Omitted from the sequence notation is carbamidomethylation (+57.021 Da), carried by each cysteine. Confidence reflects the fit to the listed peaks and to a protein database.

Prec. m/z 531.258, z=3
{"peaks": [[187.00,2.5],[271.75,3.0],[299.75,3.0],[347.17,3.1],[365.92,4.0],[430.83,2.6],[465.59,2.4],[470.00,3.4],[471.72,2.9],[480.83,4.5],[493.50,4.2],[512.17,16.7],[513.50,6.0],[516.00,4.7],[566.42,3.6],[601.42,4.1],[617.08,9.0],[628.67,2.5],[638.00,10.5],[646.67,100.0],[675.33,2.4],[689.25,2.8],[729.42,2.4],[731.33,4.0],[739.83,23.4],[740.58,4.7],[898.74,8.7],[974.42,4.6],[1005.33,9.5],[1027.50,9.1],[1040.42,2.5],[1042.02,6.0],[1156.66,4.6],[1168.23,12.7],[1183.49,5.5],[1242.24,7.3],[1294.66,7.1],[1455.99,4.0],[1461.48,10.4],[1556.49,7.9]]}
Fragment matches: y5 (617.08) | y7(2+) +NE (430.83) | y9(2+) +RD (566.42) | y10(2+) +C (646.67) | y11(2+) +W (739.83) | y11(3+) (493.50) | b5 (731.33) | b7 +NE (974.42) | b9(2+) +NL (601.42) | y6-NH3 (729.42) | b9-H2O (1183.49)
Best hit: IWCRDNENLQSR via the M+1 peak (99%)
Modified residues: only the fixed ones
Elemental formula: C65H103N23O22S
Calculated mass: 1589.7369 Da
Cleavages seen: 6 of 11

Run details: Sample species: Camelus dromedarius. The sample: material: milk powder; treatment: freeze drying; extract: soluble protein fraction, in-gel trypsin digest. Proteolysis was carried out with trypsin. Spectra from LTQ Orbitrap XL. Fragments were measured at unit resolution, so match them within 0.5 m/z.